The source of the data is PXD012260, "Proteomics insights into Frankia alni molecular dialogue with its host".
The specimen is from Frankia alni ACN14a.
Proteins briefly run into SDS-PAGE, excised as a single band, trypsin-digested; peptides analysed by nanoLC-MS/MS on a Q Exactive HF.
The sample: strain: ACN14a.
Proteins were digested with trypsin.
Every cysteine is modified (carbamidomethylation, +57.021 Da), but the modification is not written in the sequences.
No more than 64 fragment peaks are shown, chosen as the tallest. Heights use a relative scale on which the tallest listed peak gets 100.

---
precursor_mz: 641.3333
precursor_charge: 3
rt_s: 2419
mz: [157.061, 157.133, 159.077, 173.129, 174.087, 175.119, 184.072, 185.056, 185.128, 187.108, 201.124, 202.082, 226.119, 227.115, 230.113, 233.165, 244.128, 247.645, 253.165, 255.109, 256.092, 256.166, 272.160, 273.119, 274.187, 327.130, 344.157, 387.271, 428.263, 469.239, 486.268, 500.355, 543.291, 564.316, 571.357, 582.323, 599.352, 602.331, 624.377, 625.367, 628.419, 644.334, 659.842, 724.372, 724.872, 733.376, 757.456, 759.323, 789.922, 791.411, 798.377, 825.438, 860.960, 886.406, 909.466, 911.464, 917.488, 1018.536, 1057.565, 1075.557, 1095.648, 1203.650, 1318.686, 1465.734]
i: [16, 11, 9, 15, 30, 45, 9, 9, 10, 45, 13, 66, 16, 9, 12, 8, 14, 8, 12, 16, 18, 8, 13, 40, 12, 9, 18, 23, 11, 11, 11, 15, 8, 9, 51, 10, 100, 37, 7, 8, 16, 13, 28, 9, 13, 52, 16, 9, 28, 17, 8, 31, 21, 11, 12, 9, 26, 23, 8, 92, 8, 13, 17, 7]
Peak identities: y9 = 1075.56 | b2 = 202.08 | y12 2+ = 733.38 | y1 = 175.12 | b3 = 273.12 | y10 2+ = 602.33 | y14 2+ = 825.44 | a2 = 174.09 | y13 2+ = 789.92 | y11 2+ = 659.84 | y7 = 917.49 | y3 = 387.27 | y8 = 1018.54 | y15 2+ = 860.96 | b3-NH3 = 256.09 | b4 = 344.16 | y11 = 1318.69 | y5 = 628.42 | y6 = 757.46 | b3-H2O = 255.11 | y4 = 500.36 | int(DK) = 244.13 | y12-H2O 2+ M+1 = 724.87 | y10 = 1203.65 | int(SAA) = 230.11 | y2 = 274.19 | int(AL-CO) = 157.13 | int(AL) = 185.13 | b2-H2O = 184.07 | b4-NH3 = 327.13 | y12-H2O 2+ = 724.37 | int(SA) = 159.08 | b2-NH3 = 185.06 | int(AAL) = 256.17 | y12 = 1465.73
Top hit: NSAALFDKGTCEQIIVR [0.99]
Chemical formula: C82H136N24O27S
Monoisotopic mass: 1920.9727 Da
Precursor mass error: +2.8 ppm
Backbone bonds with an ion: 15 of 16
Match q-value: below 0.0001
From protein: Roadblock/LAMTOR2 domain-containing protein (FRAAL1813, Q0RPR6)
Residues: 71-87
Organism: Frankia alni
Measured neutral mass: 1920.978 Da